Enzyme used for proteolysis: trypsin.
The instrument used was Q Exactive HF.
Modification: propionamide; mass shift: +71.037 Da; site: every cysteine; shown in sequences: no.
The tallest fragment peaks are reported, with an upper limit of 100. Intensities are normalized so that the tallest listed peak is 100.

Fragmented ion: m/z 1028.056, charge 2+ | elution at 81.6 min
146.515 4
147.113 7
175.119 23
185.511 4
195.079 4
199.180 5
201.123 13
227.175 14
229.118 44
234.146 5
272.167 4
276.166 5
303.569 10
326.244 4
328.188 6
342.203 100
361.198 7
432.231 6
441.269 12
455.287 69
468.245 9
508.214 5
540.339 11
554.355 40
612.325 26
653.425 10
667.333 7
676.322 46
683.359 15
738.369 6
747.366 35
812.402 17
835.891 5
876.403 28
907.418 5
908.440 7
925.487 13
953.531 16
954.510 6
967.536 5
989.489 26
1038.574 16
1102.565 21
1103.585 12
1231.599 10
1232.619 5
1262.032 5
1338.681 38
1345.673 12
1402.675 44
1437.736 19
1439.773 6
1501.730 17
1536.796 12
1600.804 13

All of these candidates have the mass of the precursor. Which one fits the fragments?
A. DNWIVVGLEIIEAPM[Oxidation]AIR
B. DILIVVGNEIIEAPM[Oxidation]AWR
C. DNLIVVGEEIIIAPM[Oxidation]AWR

Answer: B
Matched b and y ions stand at 1 for A, 16 for B and 5 for C.

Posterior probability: 99%
Identified fragments: {"y1": 175.119, "y2": 361.198, "y3": 432.231, "y5": 676.322, "y6": 747.366, "y7": 876.403, "y8": 989.489, "y9": 1102.565, "y12": 1402.675, "y14": 1600.804, "b2": 229.118, "b3": 342.203, "b4": 455.287, "b5": 554.355, "b6": 653.425, "b9": 953.531, "y5-CH4SO": 612.325, "y6-CH4SO": 683.359, "y7-CH4SO": 812.402, "y8-CH4SO": 925.487, "y9-CH4SO": 1038.574, "y12-CH4SO": 1338.681, "a2": 201.123, "int(IL-CO)": 199.180, "int(IL)": 227.175, "int(LIV)": 326.244}